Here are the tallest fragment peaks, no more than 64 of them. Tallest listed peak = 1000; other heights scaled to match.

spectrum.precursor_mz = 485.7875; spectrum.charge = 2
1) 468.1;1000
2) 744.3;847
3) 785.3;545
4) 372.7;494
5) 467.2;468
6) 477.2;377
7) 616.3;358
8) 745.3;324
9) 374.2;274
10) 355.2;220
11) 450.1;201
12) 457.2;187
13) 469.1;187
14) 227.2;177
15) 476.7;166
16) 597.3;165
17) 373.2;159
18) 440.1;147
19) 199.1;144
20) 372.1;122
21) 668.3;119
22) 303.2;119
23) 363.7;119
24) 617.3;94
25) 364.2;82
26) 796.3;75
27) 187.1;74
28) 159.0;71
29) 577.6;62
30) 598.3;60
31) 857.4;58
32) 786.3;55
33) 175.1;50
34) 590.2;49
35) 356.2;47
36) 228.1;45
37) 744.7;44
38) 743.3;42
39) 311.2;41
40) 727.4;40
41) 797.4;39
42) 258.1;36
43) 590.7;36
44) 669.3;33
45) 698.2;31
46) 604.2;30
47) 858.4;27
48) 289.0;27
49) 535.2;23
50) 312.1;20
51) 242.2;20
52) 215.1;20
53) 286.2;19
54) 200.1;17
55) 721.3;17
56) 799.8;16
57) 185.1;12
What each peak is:
- 175.1: y1 +R
- 303.2: y2 +Q
- 374.2: y3 +A
- 616.3: y5 +EL
- 744.3: y6 +Q
- 372.7: y6²⁺
- 857.4: y7 +L
- 227.2: b2 +IL
- 355.2: b3 +Q
- 597.3: b5 +EL
- 668.3: b6 +A
- 796.3: b7 +Q
- 727.4: y6-NH3
- 363.7: y6-H2O²⁺
- 467.2: b4-NH3
- 199.1: a2
- 477.2: p-H2O²⁺
- 617.3: y5 13C
- 669.3: b6 13C
- 797.4: b7 13C
- 858.4: y7 13C
Top hit: ILQELAQR (0.99)
Calculated mass: 969.5607 Da
Mass error: -0.3 ppm
Backbone bonds with an ion: 6 of 7
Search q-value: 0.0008
Protein: Poly(A) polymerase (PAP1, P29468)
Species: Saccharomyces cerevisiae
Residues whose order the peaks leave open: E4-L5

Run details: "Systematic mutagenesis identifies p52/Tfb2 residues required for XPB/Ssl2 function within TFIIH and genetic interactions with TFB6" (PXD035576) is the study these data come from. The specimen is from Saccharomyces cerevisiae. Recorded for this sample: material: Rad3-protein A immunoprecipitate (TFIIH) from whole-cell extract; medium: CSM minus leucine; extract: IgG pull-down, TEV elution, trypsin digest. The digesting enzyme was trypsin. The experiment used Orbitrap Eclipse as its mass spectrometer. Fragment masses are of low resolution, good to about 0.5 m/z.